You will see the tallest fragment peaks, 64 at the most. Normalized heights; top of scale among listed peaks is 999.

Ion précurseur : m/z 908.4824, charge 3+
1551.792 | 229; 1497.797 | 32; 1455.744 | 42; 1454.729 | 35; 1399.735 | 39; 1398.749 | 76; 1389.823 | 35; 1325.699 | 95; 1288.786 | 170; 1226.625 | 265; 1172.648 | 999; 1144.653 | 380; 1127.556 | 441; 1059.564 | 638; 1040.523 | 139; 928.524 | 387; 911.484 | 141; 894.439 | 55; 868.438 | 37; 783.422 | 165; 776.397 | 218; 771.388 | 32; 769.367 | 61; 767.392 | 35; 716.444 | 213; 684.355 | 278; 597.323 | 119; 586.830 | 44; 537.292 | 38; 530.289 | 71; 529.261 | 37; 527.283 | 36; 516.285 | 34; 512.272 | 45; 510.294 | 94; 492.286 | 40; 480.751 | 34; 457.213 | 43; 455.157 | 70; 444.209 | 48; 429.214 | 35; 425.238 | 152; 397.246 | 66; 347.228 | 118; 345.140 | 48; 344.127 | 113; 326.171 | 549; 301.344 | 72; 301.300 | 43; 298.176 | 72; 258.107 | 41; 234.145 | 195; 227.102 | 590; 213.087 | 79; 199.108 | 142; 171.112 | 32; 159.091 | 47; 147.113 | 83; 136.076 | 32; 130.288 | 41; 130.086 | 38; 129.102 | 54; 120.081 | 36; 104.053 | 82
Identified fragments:
147.113 y1+
234.145 y2+
347.228 y3+
510.294 y4+
597.323 y5+
684.355 y6+
783.422 y7+
911.484 y8+
1040.523 y9+
1127.556 y10+
1226.625 y11+
1325.699 y12+
1454.729 y13+
1551.792 y14+
776.397 y14++
716.444 b6+
928.524 b8+
1059.564 b9+
530.289 b9++
1172.648 b10+
586.830 b10++
1398.749 b12+
129.102 y1-H2O+
130.086 y1-NH3+
492.286 y4-H2O+
767.392 y14-H2O++
1144.653 a10+
199.108 internal-PE-CO
213.087 internal-PD
227.102 internal-PE
258.107 internal-EQ
326.171 internal-PEV
344.127 internal-PDM
345.140 internal-SEQ
425.238 internal-LVPD
444.209 internal-VSEQ
457.213 internal-PDMI
512.272 internal-PEVVS
104.053 immonium M
120.081 immonium F
136.076 immonium Y
1455.744 y13+ iso1
Hits: {"FSIRLVPDMIPEVVSEQVSSYLSK": "99%"}
Modified residues: none; Elemental formula: C123H199N29O38S; Precursor mass error: +0.1 ppm; Share of listed intensity explained: 87%; Bonds covered: 17 of 23; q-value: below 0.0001

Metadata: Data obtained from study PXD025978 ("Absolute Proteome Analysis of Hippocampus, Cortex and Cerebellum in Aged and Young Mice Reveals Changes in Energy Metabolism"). The analysed material came from Mus musculus. Recorded for this sample: strain: C57BL/10J; extract: SDS lysate, MED FASP LysC and trypsin digest. The digestion used trypsin. Instrument: Q Exactive HF, HCD.